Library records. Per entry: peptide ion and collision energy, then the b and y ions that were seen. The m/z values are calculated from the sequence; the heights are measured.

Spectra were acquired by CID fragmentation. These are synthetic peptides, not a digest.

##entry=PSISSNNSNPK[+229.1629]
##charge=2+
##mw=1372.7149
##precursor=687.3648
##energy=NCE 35
298.1761(3%) [b3]
376.2757(14%) [y1]
385.2082(4%) [b4]
472.2402(4%) [b5]
473.3285(100%) [y2]
495.2643(1%) [y7++]
538.7803(4%) [y8++]
586.2831(8%) [b6]
587.3714(22%) [y3]
595.3223(9%) [y9++]
638.8384(5%) [y10++]
674.4034(17%) [y4]
700.3260(3%) [b7]
787.3581(3%) [b8]
788.4464(14%) [y5]
901.4010(14%) [b9]
902.4893(18%) [y6]
989.5214(13%) [y7]
1076.5533(15%) [y8]
//

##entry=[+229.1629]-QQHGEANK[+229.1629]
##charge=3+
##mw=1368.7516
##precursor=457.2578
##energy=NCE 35
245.6630(2%) [y2++]
281.1815(7%) [y3++]
312.1768(36%) [b3++]
340.6875(48%) [b4++]
345.7028(2%) [y4++]
358.2288(6%) [b1]
374.2136(6%) [y5++]
376.2757(20%) [y1]
405.2088(100%) [b5++]
440.7274(44%) [b6++]
442.7430(18%) [y6++]
486.2874(25%) [b2]
490.3187(42%) [y2]
497.7488(18%) [b7++]
506.7723(5%) [y7++]
561.3558(63%) [y3]
623.3463(25%) [b3]
680.3677(1%) [b4]
690.3984(16%) [y4]
747.4199(27%) [y5]
//

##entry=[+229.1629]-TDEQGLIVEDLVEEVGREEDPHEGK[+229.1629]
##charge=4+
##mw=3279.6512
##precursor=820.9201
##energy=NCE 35
350.2030(4%) [y4++]
376.2757(2%) [y1]
398.7294(24%) [y5++]
433.2972(8%) [y2]
446.2448(1%) [b2]
562.3398(12%) [y3]
663.3360(1%) [y9++]
689.6779(2%) [y16+++]
691.8467(1%) [y10++]
699.3987(2%) [y4]
741.3809(2%) [y11++]
760.3675(2%) [b5]
765.7149(2%) [y18+++]
796.4515(3%) [y5]
803.4096(4%) [y19+++]
805.9022(4%) [y12++]
870.4235(3%) [y13++]
873.4515(3%) [b6]
907.1135(3%) [b22+++]
919.9577(4%) [y14++]
969.1349(1%) [b24+++]
986.5356(2%) [b7]
1034.0132(1%) [y16++]
1085.6040(1%) [b8]
1098.5345(2%) [y17++]
1121.0760(2%) [b18++]
1148.0687(1%) [y18++]
1185.5973(3%) [b19++]
1243.1108(100%) [b20++]
1329.6736(1%) [b10]
//

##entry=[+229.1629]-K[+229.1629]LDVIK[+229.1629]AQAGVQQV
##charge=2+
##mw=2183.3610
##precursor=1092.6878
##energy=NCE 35
587.4281(13%) [b1]
601.3304(3%) [y6]
685.4219(1%) [y11++]
700.5121(7%) [b2]
728.4969(15%) [b7++]
729.3890(3%) [y7]
792.5262(48%) [b8++]
800.4261(2%) [y8]
815.5391(68%) [b3]
828.0448(44%) [b9++]
856.5555(61%) [b10++]
906.0897(77%) [b11++]
914.6075(23%) [b4]
970.1190(98%) [b12++]
1027.6915(23%) [b5]
1034.1483(100%) [b13++]
1157.6840(13%) [y9]
1270.7681(7%) [y10]
1369.8364(36%) [y11]
1384.9495(19%) [b6]
1455.9866(10%) [b7]
1484.8634(8%) [y12]
1584.0452(6%) [b8]
1597.9475(11%) [y13]
1655.0823(5%) [b9]
1712.1038(2%) [b10]
1811.1721(4%) [b11]
//

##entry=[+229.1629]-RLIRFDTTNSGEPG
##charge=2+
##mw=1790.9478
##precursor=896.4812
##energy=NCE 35
359.1561(1%) [y4]
386.2713(3%) [b1]
446.1881(1%) [y5]
499.3554(2%) [b2]
590.7651(2%) [y11++]
612.4395(4%) [b3]
616.8693(2%) [b8++]
673.8907(10%) [b9++]
703.8492(3%) [y13++]
717.4067(4%) [b10++]
745.9175(26%) [b11++]
762.3264(4%) [y8]
768.5406(5%) [b4]
810.4388(100%) [b12++]
858.9651(8%) [b13++]
915.6089(2%) [b5]
1030.6359(36%) [b6]
1180.5229(2%) [y11]
1293.6069(1%) [y12]
1406.6910(5%) [y13]
//

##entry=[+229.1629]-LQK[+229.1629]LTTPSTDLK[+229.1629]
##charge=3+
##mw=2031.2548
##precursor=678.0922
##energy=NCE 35
343.2543(8%) [b1]
376.2757(13%) [y1]
414.7890(16%) [b3++]
445.2632(6%) [y6++]
471.3128(30%) [b2]
489.3598(64%) [y2]
495.7871(2%) [y7++]
521.8549(47%) [b5++]
572.3787(93%) [b6++]
604.3867(9%) [y3]
620.9051(1%) [b7++]
664.4211(28%) [b8++]
705.4344(13%) [y4]
714.9449(5%) [b9++]
772.4584(100%) [b10++]
781.4819(9%) [y10++]
792.4664(10%) [y5]
828.5707(9%) [b3]
845.5112(22%) [y11++]
889.5192(75%) [y6]
941.6548(3%) [b4]
990.5669(16%) [y7]
1042.7025(4%) [b5]
1091.6146(9%) [y8]
1143.7501(9%) [b6]
1204.6986(3%) [y9]
1543.9095(1%) [b10]
//

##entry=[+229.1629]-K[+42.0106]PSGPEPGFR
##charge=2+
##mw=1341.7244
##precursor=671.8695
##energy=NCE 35
400.2757(43%) [b1]
476.2616(72%) [y4]
497.3285(1%) [b2]
584.3605(4%) [b3]
641.3820(5%) [b4]
702.3569(3%) [y6]
759.3784(4%) [y7]
846.4105(3%) [y8]
867.4774(69%) [b6]
943.4632(100%) [y9]
1021.5516(2%) [b8]
1168.6200(4%) [b9]
//

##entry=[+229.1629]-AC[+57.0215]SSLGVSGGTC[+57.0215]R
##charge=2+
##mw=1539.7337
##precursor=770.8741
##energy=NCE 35
301.2073(15%) [b1]
397.1847(2%) [y8++]
436.1973(3%) [y3]
453.7267(1%) [y9++]
461.2380(12%) [b2]
493.2188(3%) [y4]
497.2427(3%) [y10++]
548.2700(12%) [b3]
550.2402(11%) [y5]
620.7741(4%) [y12++]
635.3020(17%) [b4]
637.2722(19%) [y6]
736.3406(11%) [y7]
748.3861(100%) [b5]
793.3621(19%) [y8]
805.4075(28%) [b6]
904.4760(32%) [b7]
906.4462(11%) [y9]
991.5080(16%) [b8]
993.4782(11%) [y10]
1048.5294(3%) [b9]
1080.5103(18%) [y11]
1105.5509(6%) [b10]
1206.5986(6%) [b11]
1240.5409(30%) [y12]
1366.6293(14%) [b12]
//

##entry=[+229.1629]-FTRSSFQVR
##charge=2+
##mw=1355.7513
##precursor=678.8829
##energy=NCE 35
274.1874(4%) [y2]
377.2386(11%) [b1]
478.2863(11%) [b2]
490.7672(11%) [y8++]
542.2928(61%) [b7++]
549.3143(11%) [y4]
591.8271(64%) [b8++]
634.3874(32%) [b3]
636.3464(21%) [y5]
721.4194(7%) [b4]
723.3784(39%) [y6]
808.4515(7%) [b5]
879.4796(4%) [y7]
955.5199(7%) [b6]
980.5272(7%) [y8]
1083.5785(21%) [b7]
1182.6469(100%) [b8]
//

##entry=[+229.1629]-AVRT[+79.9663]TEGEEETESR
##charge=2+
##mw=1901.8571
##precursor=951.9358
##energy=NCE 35
301.2073(6%) [b1]
391.1936(5%) [y3]
400.2757(6%) [b2]
440.1881(6%) [y7++]
492.2412(31%) [y4]
512.7549(11%) [b7++]
533.2202(8%) [y9++]
556.3768(3%) [b3]
577.2762(4%) [b8++]
583.7440(6%) [y10++]
621.2839(31%) [y5]
641.7975(5%) [b9++]
706.3188(17%) [b10++]
737.3909(6%) [b4]
750.3264(52%) [y6]
752.3016(17%) [y12++]
756.8427(11%) [b11++]
801.8358(11%) [y13++]
821.3640(12%) [b12++]
838.4385(33%) [b5]
864.8799(14%) [b13++]
879.3690(33%) [y7]
936.3905(100%) [y8]
967.4811(31%) [b6]
1024.5026(5%) [b7]
1065.4331(35%) [y9]
1153.5452(27%) [b8]
1166.4807(68%) [y10]
1282.5878(19%) [b9]
1347.4948(19%) [y11]
1411.6304(23%) [b10]
1503.5959(1%) [y12]
1512.6781(4%) [b11]
1602.6643(6%) [y13]
1641.7207(16%) [b12]
1728.7527(7%) [b13]
//

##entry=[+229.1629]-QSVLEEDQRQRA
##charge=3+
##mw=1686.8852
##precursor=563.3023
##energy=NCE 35
246.1561(2%) [y2]
329.6908(100%) [y5++]
358.2288(5%) [b1]
374.2146(5%) [y3]
387.2043(10%) [y6++]
445.2608(5%) [b2]
451.7256(15%) [y7++]
516.2469(4%) [y8++]
530.3157(5%) [y4]
544.3292(19%) [b3]
572.7889(1%) [y9++]
622.3231(2%) [y10++]
657.4133(17%) [b4]
658.3743(9%) [y5]
665.8391(9%) [y11++]
721.8755(6%) [b10++]
786.4559(19%) [b5]
799.9260(2%) [b11++]
915.4985(7%) [b6]
1030.5254(35%) [b7]
1031.4865(20%) [y8]
//

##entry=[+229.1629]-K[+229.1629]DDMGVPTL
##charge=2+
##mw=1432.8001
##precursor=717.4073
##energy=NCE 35
233.1496(2%) [y2]
330.2024(28%) [y3]
429.2708(1%) [y4]
474.7649(5%) [b4++]
503.2756(26%) [b5++]
552.8098(100%) [b6++]
587.4281(10%) [b1]
601.3362(12%) [b7++]
617.3327(6%) [y6]
651.8600(62%) [b8++]
702.4550(11%) [b2]
817.4820(15%) [b3]
948.5225(3%) [b4]
1005.5439(7%) [b5]
1104.6123(78%) [b6]
//

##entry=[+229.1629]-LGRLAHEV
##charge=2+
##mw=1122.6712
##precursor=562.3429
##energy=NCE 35
343.2543(6%) [b1]
362.7086(2%) [y6++]
370.7527(4%) [b5++]
384.1878(10%) [y3]
400.2757(2%) [b2]
439.2821(56%) [b6++]
455.2249(4%) [y4]
503.8034(100%) [b7++]
556.3768(8%) [b3]
669.4609(4%) [b4]
724.4100(10%) [y6]
740.4980(10%) [b5]
781.4315(17%) [y7]
877.5569(8%) [b6]
//

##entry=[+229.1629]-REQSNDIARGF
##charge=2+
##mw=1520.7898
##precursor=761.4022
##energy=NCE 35
379.2088(2%) [y3]
386.2713(8%) [b1]
422.7274(2%) [b5++]
440.2196(1%) [y8++]
450.2459(3%) [y4]
480.2408(17%) [b6++]
515.3139(5%) [b2]
536.7828(3%) [b7++]
563.3300(97%) [y5]
568.7702(3%) [y10++]
572.3014(5%) [b8++]
643.3725(4%) [b3]
650.3520(32%) [b9++]
678.3569(20%) [y6]
730.4045(28%) [b4]
792.3999(2%) [y7]
844.4474(3%) [b5]
879.4319(4%) [y8]
959.4744(100%) [b6]
1007.4905(5%) [y9]
1072.5585(3%) [b7]
1136.5331(9%) [y10]
1143.5956(4%) [b8]
//